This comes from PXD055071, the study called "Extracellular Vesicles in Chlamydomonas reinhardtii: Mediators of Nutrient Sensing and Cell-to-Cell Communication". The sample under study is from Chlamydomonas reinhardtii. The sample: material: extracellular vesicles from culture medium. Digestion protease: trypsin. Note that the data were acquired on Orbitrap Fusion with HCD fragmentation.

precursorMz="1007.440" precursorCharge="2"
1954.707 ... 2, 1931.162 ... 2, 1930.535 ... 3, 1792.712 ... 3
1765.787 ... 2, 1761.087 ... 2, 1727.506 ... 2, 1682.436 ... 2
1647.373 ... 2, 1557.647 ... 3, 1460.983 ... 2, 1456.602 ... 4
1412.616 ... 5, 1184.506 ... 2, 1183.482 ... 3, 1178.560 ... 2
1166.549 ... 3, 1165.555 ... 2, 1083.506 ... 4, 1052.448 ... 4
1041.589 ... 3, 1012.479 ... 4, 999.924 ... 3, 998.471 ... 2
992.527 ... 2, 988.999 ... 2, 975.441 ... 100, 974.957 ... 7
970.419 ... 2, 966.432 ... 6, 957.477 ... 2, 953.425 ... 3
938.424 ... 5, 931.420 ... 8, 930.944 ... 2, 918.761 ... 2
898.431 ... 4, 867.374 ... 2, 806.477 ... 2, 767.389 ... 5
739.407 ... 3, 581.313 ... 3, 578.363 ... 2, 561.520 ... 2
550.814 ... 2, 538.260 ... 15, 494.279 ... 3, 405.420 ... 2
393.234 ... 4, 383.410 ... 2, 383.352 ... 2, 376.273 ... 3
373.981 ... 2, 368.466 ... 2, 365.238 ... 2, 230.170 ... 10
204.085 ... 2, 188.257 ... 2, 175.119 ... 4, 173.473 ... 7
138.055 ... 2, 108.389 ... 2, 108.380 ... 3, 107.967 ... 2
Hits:
#1 (+229.16)-YTSWMNAM(+15.99)MDSFER [0.55]
#2 (+229.16)-YTSWMNAMM(+15.99)DSFER [0.45]
Same sequence; the site is what is uncertain.
Peaks accounted for for the first candidate:
175.119  y(1)
230.170  cleaved tag
365.238  a(1)
393.234  b(1)
494.279  b(2)
538.260  y(4)
581.313  b(3)
767.389  b(4)
898.431  b(5)
975.441  parent-CH4SO^2+
1012.479  b(6)
1052.448  y(9)-CH4SO
1083.506  b(7)
1166.549  b(8)-CH4SO
1183.482  y(10)-CH4SO
1412.616  b(10)-CH4SO
1456.602  y(12)-CH4SO
1557.647  y(13)-CH4SO